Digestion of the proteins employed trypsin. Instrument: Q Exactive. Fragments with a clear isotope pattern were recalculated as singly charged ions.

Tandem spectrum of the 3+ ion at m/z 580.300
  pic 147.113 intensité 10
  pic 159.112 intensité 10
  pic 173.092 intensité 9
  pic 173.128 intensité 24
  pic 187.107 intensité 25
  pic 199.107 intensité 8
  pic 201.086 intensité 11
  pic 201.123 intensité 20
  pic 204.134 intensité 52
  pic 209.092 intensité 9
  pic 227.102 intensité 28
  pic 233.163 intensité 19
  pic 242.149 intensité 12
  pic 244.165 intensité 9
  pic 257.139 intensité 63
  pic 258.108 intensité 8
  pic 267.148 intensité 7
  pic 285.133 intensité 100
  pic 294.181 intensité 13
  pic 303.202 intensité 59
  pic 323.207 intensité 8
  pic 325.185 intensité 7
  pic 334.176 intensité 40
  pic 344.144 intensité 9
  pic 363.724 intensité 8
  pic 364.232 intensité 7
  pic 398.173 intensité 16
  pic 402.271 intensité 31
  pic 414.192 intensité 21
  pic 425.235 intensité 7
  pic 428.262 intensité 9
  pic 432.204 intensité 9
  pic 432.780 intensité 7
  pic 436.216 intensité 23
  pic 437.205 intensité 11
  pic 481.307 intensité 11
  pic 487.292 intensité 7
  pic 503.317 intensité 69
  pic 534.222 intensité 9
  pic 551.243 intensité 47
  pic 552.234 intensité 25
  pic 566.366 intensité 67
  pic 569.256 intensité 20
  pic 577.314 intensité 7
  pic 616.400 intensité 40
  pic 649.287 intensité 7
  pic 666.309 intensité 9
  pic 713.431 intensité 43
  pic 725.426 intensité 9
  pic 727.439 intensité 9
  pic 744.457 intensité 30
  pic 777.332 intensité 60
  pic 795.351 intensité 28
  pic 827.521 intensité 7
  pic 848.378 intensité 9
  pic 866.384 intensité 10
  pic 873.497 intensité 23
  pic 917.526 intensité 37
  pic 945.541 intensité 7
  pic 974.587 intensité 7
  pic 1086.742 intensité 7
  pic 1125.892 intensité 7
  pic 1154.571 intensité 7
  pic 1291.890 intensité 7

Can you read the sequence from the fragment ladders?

For the precursor at m/z 580.300 in charge state 3+, the neutral mass is 1737.878 Da.

Reading the y ions from the C-terminus, with water plus a proton (19.018) as the start:
y1 147.113: +128.095 = K
y2 204.134: +57.021 = G
y3 303.202: +99.068 = V
y4 402.271: +99.069 = V
y5 503.317: +101.046 = T
y6 616.400: +113.083 = L/I
y7 744.457: +128.057 = Q
y8 873.497: +129.040 = E
Spacing between the final y ion and MH+: 865.39 = a gap of unknown composition

b ladder, read from the N-terminal end, beginning with a proton (1.007):
b 569.256: +568.249 = a gap of unknown composition
b 666.309: +97.053 = P
b 795.351: +129.042 = E
b 866.384: +71.033 = A

Partial sequence: <gap 568.249>PEAEQLTVVGK. I and L are not distinguished.

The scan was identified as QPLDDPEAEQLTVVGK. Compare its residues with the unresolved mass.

568.249: QPLDD, 568.249 by calculation
Total: 1737.878 Da calculated, 1737.878 Da from the precursor.

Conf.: very strong
Peak annotations: 147.11 (y1+), 173.09 (int(EA-CO)), 173.13 (int(TV-CO)), 187.11 (y2-NH3+), 199.11 (int(PE-CO)), 201.09 (int(EA)), 201.12 (int(TV)), 204.13 (y2+), 209.09 (b2-NH3+), 227.10 (int(PE)), 242.15 (int(QL)), 258.11 (int(EQ)), 303.20 (y3+), 344.14 (int(LDD)), 363.72 (y7-H2O++), 402.27 (y4+), 436.22 (b4-H2O+), 437.21 (b4-NH3+), 503.32 (y5+), 551.24 (b5-H2O+), 552.23 (b5-NH3+), 569.26 (b5+), 616.40 (y6+), 649.29 (b6-NH3+), 666.31 (b6+), 727.44 (y7-NH3+), 744.46 (y7+), 795.35 (b7+), 848.38 (b8-H2O+), 866.38 (b8+), 873.50 (y8+)